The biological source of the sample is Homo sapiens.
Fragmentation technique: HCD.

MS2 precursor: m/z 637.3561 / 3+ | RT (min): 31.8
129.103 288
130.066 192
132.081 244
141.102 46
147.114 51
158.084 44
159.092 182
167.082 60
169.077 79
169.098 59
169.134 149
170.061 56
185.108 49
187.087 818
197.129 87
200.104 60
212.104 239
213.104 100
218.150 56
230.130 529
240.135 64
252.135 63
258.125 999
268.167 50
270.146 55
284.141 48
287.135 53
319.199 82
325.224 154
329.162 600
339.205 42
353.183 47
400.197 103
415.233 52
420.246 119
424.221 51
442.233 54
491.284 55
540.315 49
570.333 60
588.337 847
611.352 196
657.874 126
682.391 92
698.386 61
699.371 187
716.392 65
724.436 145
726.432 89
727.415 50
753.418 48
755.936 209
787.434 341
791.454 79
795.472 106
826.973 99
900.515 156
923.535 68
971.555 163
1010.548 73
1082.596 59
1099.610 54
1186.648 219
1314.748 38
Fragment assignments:
129.103 y1-H2O
141.102 int(AP-CO)
147.114 y1
159.092 W immonium
169.098 int(AP)
169.134 int(PV-CO)
197.129 int(PV)
200.104 int(QA)
218.150 y2
230.130 a2
240.135 int(AAP)
252.135 int(PAT-H2O)
258.125 b2
268.167 int(APV)
270.146 int(PAT)
287.135 int(SQA)
319.199 y3
325.224 int(PVK)
329.162 b3
339.205 int(AAPV)
400.197 b4
415.233 int(KSQA)
420.246 y4
442.233 int(PATTA)
491.284 y5
540.315 int(PVKSQ)
588.337 y6
611.352 int(PVKSQA)
657.874 y13^2
698.386 y7-H2O
699.371 y7-NH3
716.392 y7
755.936 y15^2
787.434 y8
791.454 y16^2
826.973 y17^2
900.515 y9
971.555 y10
1010.548 b10
1082.596 y11-NH3
1099.610 y11
1186.648 y12
1314.748 y13
Leading candidate: AWAAPVKSQAIAQPATTAK (almost certain, 99%)
Modifications: none; Theoretical neutral mass: 1909.0421 Da; Mass error: +2.3 ppm; Share of listed intensity explained: 72%; Protein: Alpha-ketoglutarate-dependent dioxygenase alkB homolog 3 (ALKBH3, Q96Q83); Protein positions: 13-31; Organism: Homo sapiens; Observed mass: 1909.046 Da; Stretches of unproven order: A1-W2, P5-V6